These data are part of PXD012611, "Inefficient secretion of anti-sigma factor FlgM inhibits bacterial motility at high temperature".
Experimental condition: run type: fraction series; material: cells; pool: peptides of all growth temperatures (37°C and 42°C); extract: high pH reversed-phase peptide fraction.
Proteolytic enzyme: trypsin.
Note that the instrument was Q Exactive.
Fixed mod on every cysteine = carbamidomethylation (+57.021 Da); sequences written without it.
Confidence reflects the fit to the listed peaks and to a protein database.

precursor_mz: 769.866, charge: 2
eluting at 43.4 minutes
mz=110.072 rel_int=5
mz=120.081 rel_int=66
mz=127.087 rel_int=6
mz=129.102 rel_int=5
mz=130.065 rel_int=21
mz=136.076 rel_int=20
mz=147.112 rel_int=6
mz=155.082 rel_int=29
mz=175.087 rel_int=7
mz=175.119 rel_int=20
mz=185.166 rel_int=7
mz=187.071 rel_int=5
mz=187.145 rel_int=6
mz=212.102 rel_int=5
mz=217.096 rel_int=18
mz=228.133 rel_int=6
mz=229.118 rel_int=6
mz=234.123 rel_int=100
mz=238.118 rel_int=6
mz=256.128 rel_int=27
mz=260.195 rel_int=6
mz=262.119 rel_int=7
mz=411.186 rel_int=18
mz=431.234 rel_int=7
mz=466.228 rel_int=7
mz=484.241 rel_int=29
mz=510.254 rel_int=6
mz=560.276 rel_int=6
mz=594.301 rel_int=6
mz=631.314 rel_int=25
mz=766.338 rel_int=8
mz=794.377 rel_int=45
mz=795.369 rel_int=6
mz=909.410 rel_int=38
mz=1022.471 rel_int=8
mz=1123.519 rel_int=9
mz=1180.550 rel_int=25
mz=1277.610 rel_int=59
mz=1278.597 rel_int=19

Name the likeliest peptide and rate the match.
NFPGTLDYAEQQR
Confidence: secure, 99%

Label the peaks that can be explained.
175.119 y1; 431.234 y3; 560.276 y4; 631.314 y5; 794.377 y6; 909.410 y7; 1022.471 y8; 1123.519 y9; 1180.550 y10; 1277.610 y11; 262.119 b2; 234.123 a2; 127.087 int. PG-CO; 155.082 int. PG; 229.118 int. LD; 238.118 int. PGT-H2O; 256.128 int. PGT; 484.241 int. PGTLD; 120.081 imm F; 136.076 imm Y